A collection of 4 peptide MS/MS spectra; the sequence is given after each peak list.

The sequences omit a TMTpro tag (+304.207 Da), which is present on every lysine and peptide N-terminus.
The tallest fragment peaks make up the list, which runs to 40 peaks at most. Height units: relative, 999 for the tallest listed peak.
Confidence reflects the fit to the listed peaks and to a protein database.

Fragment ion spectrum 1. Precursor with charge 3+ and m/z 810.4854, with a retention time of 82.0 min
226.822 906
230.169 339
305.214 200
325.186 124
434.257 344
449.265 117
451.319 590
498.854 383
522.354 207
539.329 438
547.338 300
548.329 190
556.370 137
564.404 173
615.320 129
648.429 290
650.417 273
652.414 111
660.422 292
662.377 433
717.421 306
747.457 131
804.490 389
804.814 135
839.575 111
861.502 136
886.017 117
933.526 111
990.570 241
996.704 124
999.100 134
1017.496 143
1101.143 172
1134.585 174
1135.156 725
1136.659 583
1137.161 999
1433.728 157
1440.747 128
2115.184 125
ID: ELLSNASDAIDKLK [secure, 99%]
Monoisotopic mass: 2428.4359 Da | Precursor mass error: -0.6 ppm | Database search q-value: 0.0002 | Protein's organism: Bdellovibrio bacteriovorus | Observed mass: 2428.434 Da | Residues the ladder does not order: A6-D8, A9-I10
Matched peaks:
226.822 906 n/a
230.169 339 n/a
305.214 200 cleaved tag
325.186 124 n/a
434.257 344 b1+
449.265 117 n/a
451.319 590 y1+
498.854 383 y3++
522.354 207 n/a
539.329 438 n/a
547.338 300 b2+
548.329 190 n/a
556.370 137 y4++
564.404 173 y2+
615.320 129 n/a
648.429 290 y6++
650.417 273 n/a
652.414 111 n/a
660.422 292 b3+
662.377 433 n/a
717.421 306 n/a
747.457 131 b4+
804.490 389 n/a
804.814 135 precursor-NH3+++
839.575 111 n/a
861.502 136 b5+
886.017 117 n/a
933.526 111 b12++
990.570 241 n/a
996.704 124 y3+
999.100 134 n/a
1017.496 143 n/a
1101.143 172 n/a
1134.585 174 b8+
1135.156 725 n/a
1136.659 583 n/a
1137.161 999 n/a
1433.728 157 b11+
1440.747 128 n/a
2115.184 125 n/a

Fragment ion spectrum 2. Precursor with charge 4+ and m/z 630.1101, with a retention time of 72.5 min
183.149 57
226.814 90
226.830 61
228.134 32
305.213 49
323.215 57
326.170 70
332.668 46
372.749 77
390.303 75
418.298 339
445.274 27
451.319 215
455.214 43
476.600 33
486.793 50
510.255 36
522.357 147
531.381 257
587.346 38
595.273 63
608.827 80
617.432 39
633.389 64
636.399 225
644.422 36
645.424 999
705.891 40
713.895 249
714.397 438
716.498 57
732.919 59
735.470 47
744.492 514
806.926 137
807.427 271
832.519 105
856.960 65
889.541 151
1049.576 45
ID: IINVIGEPIDEMGPVNAK [secure, 99%]
Monoisotopic mass: 2516.4169 Da | Precursor mass error: -2.2 ppm | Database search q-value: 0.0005 | Protein's organism: Bdellovibrio bacteriovorus | Observed mass: 2516.411 Da | Residues the ladder does not order: I5-M12
Matched peaks:
183.149 57 n/a
226.814 90 n/a
226.830 61 n/a
228.134 32 int IN
305.213 49 cleaved tag
323.215 57 n/a
326.170 70 int PID
332.668 46 n/a
372.749 77 n/a
390.303 75 a1+
418.298 339 b1+
445.274 27 y6++
451.319 215 y1+
455.214 43 int EPID
476.600 33 n/a
486.793 50 n/a
510.255 36 n/a
522.357 147 y2+
531.381 257 b2+
587.346 38 n/a
595.273 63 n/a
608.827 80 n/a
617.432 39 a3+
633.389 64 n/a
636.399 225 y3+
644.422 36 n/a
645.424 999 b3+
705.891 40 n/a
713.895 249 n/a
714.397 438 n/a
716.498 57 a4+
732.919 59 n/a
735.470 47 y4+
744.492 514 b4+
806.926 137 n/a
807.427 271 n/a
832.519 105 y5+
856.960 65 n/a
889.541 151 y6+
1049.576 45 n/a

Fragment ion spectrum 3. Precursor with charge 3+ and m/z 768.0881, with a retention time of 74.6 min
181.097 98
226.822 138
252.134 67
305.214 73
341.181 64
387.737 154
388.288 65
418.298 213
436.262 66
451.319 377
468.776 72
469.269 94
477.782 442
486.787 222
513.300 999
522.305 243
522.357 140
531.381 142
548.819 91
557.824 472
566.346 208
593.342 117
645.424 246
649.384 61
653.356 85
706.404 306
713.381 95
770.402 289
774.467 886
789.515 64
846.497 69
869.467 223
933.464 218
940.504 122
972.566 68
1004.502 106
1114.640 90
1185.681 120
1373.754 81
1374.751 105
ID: IINEPTAAALAYGM[Oxidation]DK [secure, 99%]
Monoisotopic mass: 2301.2536 Da | Precursor mass error: -4.8 ppm | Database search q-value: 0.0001 | Protein's organism: Bdellovibrio bacteriovorus | Observed mass: 2301.242 Da | Residues the ladder does not order: P5-T6
Matched peaks:
181.097 98 n/a
226.822 138 n/a
252.134 67 n/a
305.214 73 cleaved tag
341.181 64 int PTAA
387.737 154 n/a
388.288 65 n/a
418.298 213 b1+
436.262 66 n/a
451.319 377 y1+
468.776 72 n/a
469.269 94 n/a
477.782 442 n/a
486.787 222 n/a
513.300 999 n/a
522.305 243 n/a
522.357 140 n/a
531.381 142 b2+
548.819 91 n/a
557.824 472 n/a
566.346 208 y2+
593.342 117 n/a
645.424 246 b3+
649.384 61 y3-CH4SO+
653.356 85 n/a
706.404 306 y4-CH4SO+
713.381 95 y3+
770.402 289 y4+
774.467 886 b4+
789.515 64 n/a
846.497 69 n/a
869.467 223 y5-CH4SO+
933.464 218 y5+
940.504 122 y6-CH4SO+
972.566 68 b6+
1004.502 106 y6+
1114.640 90 b8+
1185.681 120 b9+
1373.754 81 n/a
1374.751 105 n/a

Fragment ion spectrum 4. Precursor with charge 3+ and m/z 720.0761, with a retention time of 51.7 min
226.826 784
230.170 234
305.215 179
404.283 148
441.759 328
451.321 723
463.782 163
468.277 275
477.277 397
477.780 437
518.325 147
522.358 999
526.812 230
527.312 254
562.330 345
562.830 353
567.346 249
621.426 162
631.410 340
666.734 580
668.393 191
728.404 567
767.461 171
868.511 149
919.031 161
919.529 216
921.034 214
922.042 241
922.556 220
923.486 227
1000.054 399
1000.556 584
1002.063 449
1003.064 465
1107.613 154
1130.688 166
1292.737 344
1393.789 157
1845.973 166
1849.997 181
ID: VNIHGGAVAIGHPIGASGAR [probable, 90%]
Monoisotopic mass: 2157.2092 Da | Precursor mass error: -1.2 ppm | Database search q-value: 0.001 | Protein's organism: Bdellovibrio bacteriovorus | Observed mass: 2157.206 Da | Residues the ladder does not order: H4-G6, I10-H12, P13-R20
Matched peaks:
226.826 784 n/a
230.170 234 n/a
305.215 179 cleaved tag
404.283 148 b1+
441.759 328 b6++
451.321 723 n/a
463.782 163 n/a
468.277 275 b7-H2O++
477.277 397 b7++
477.780 437 b7++ isotope
518.325 147 b2+
522.358 999 n/a
526.812 230 b8++
527.312 254 b8++ isotope
562.330 345 b9++
562.830 353 b9++ isotope
567.346 249 n/a
621.426 162 n/a
631.410 340 b3+
666.734 580 n/a
668.393 191 n/a
728.404 567 y8+
767.461 171 n/a
868.511 149 n/a
919.031 161 n/a
919.529 216 n/a
921.034 214 n/a
922.042 241 n/a
922.556 220 n/a
923.486 227 n/a
1000.054 399 n/a
1000.556 584 n/a
1002.063 449 n/a
1003.064 465 n/a
1107.613 154 n/a
1130.688 166 n/a
1292.737 344 n/a
1393.789 157 n/a
1845.973 166 n/a
1849.997 181 n/a

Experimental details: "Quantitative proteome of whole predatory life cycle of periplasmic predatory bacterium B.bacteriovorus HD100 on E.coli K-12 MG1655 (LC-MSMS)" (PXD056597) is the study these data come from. In terms of species, the sample is from Bdellovibrio bacteriovorus HD100. Digested with trypsin. Source instrument: Orbitrap Fusion Lumos.